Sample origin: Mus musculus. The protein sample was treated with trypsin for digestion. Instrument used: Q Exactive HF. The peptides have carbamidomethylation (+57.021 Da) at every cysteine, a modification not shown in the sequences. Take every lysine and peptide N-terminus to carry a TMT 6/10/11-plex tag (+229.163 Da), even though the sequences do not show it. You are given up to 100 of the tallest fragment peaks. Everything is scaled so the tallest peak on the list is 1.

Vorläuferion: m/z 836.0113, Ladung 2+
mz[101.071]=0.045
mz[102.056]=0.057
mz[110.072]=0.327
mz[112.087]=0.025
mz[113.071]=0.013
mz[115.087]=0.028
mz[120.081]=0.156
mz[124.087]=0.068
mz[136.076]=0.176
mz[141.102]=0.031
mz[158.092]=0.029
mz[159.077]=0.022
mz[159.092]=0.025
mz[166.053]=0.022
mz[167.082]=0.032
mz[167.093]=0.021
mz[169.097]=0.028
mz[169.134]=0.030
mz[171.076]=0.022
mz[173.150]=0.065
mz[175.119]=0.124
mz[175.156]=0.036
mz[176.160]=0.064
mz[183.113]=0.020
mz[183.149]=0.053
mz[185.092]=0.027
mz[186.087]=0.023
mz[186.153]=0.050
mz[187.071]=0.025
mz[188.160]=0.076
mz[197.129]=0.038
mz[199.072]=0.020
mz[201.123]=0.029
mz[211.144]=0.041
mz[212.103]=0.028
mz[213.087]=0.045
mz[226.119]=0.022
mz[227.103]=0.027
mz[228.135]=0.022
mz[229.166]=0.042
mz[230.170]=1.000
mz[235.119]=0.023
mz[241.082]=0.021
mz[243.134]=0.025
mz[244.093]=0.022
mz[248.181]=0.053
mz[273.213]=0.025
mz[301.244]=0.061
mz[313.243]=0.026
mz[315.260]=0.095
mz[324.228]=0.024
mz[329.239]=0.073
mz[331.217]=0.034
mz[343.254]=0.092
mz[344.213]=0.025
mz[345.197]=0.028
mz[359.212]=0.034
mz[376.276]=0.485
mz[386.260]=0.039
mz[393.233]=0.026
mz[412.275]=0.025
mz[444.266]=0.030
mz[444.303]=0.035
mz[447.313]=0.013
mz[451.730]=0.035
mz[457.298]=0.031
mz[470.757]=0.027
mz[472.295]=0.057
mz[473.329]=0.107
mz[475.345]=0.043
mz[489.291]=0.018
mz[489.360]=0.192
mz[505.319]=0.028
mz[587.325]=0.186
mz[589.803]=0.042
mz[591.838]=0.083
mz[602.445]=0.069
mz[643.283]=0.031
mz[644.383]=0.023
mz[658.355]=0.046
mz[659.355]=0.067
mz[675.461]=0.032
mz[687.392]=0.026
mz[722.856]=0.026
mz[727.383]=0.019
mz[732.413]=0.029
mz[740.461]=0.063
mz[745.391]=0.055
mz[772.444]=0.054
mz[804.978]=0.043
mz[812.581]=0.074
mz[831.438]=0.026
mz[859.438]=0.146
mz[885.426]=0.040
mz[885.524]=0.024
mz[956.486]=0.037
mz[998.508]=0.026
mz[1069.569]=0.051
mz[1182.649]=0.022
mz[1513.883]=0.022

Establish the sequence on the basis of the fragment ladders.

Neutral precursor mass: 1670.008 Da, from m/z 836.0113 at charge 2+.

y ions read from the C-terminal end; the starting point is water plus a proton (19.018):
y1 376.276: +357.258 = K(+229.16)
y2 489.360: +113.084 = L/I
y3 602.445: +113.085 = L/I
y5 812.581: +210.136 = tentatively L/I + P, order unknown
Delta mass, final y ion to intact peptide (MH+): 858.43 = an unassigned stretch

b fragments, read from the N-terminus, starting with one proton (1.007):
b1 343.254: +342.247 = L/I with the terminal +229.16
b2 472.295: +129.041 = E
b3 587.325: +115.030 = D
b4 658.355: +71.030 = A
b5 745.391: +87.036 = S
b6 859.438: +114.047 = N
b7 956.486: +97.048 = P
b8 1069.569: +113.083 = L/I
b9 1182.649: +113.080 = L/I
Subtracting water and the last b ion from MH+: 470.36 = tentatively K(+229.16) + L/I, order unknown

This spectrum was matched to IEDASNPLLLK, which has a computed mass of 1670.002 Da. The steps do not tell L from I, so the letters chosen there are not shown by the ladders.

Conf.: secure
Fragment ions:
376.276 y1 +K
489.360 y2 +L
602.445 y3 +L
812.581 y5 +PL
343.254 b1 +I
472.295 b2 +E
587.325 b3 +D
658.355 b4 +A
745.391 b5 +S
859.438 b6 +N
956.486 b7 +P
1069.569 b8 +L
1182.649 b9 +L
727.383 b5-18
315.260 a1
444.303 a2
831.438 a6
324.228 internal PLL
102.056 imm(E)
230.170 tag ion